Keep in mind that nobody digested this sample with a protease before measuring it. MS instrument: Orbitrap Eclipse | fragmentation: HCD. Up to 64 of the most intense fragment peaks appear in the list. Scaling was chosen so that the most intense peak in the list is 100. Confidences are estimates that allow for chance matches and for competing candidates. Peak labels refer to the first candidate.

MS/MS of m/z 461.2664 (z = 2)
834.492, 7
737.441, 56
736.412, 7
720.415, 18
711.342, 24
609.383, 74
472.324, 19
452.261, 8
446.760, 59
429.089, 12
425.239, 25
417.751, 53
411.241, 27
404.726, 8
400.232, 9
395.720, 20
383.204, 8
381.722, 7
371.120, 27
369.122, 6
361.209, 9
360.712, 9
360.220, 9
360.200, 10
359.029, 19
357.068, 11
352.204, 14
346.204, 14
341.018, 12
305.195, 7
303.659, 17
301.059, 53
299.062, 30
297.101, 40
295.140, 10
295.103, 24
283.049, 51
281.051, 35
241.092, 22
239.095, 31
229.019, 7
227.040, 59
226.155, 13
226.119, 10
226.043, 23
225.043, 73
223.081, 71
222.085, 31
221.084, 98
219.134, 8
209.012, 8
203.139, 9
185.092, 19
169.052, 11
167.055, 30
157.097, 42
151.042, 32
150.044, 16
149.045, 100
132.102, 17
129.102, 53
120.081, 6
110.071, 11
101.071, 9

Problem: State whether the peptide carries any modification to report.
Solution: No.

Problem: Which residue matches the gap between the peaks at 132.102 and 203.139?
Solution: Subtraction gives 71.037, which matches the residue mass of alanine (A) (71.037).

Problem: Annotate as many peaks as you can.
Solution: 132.102 y1, 203.139 y2, 472.324 y4, 609.383 y5, 305.195 y5^2, 737.441 y6, 834.492 y7, 417.751 y7^2, 185.092 b2, 303.659 b5^2, 360.200 b6^2, 395.720 b7^2, 720.415 y6-17, 360.712 y6-17^2, 295.140 b3-18, 157.097 a2, 452.261 prec-18^2, 101.071 Imm-Q, 110.071 Imm-H

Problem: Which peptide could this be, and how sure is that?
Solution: SPQHRLAL [99%]